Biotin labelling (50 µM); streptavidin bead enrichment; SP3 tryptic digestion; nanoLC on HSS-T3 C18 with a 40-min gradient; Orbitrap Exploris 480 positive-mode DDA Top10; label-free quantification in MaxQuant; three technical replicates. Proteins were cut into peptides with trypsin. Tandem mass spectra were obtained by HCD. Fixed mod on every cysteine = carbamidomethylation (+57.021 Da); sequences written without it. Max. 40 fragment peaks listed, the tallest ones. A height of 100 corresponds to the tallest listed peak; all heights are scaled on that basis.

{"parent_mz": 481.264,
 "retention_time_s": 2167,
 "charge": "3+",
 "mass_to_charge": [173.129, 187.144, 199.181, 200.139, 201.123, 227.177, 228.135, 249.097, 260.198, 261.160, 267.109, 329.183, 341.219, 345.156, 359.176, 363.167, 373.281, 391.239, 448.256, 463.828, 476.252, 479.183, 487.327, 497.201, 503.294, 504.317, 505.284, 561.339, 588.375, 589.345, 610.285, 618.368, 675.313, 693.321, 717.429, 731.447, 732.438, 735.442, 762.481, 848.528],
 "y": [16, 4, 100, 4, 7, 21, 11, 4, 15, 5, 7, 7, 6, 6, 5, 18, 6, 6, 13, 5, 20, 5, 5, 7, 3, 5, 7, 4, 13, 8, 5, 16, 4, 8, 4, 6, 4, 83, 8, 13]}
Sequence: EHTEITILNMLK 0.99
PTMs: none
Matched intensity: 16%
Cleavages seen: 8 of 11
Order not shown by the fragments: E1-H2, T3-E4, L11-K12
Peak labels:
b2-H2O+: 249.097
y2+: 260.198
b2+: 267.109
y3+: 391.239
b4+: 497.201
y4+: 505.284
b5+: 610.285
y5+: 618.368
b6-H2O+: 693.321
y6+: 731.447